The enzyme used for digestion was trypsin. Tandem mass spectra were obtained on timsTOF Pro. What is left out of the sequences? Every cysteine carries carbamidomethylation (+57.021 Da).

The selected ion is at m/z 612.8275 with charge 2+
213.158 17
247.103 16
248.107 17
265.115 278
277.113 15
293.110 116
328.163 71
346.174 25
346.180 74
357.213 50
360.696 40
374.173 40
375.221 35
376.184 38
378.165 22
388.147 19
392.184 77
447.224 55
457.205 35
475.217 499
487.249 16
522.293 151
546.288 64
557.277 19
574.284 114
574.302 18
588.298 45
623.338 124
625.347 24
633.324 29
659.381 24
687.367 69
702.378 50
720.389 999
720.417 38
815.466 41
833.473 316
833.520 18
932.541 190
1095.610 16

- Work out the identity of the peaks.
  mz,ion
213.158,internal-VL
265.115,a2
293.110,b2
328.163,internal-PTF-H2O
346.174,internal-PTF
357.213,y3-H2O
360.696,y6++
374.173,b3-H2O
375.221,y3
376.184,internal-FEV
378.165,internal-TFE
392.184,b3
475.217,internal-PTFE
487.249,b4-H2O
522.293,y4
574.284,internal-PTFEV
623.338,y5
702.378,y6-H2O
720.389,y6
815.466,y7-H2O
833.473,y7
932.541,y8
1095.610,y9

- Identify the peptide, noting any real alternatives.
  EYVLPTFEVK
Match confidence: very strong, 99%

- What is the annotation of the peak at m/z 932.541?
  That's y8 at m/z 932.541, in other words the last 8 residues (VLPTFEVK), charge 1+.

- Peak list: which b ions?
  b2 and b3.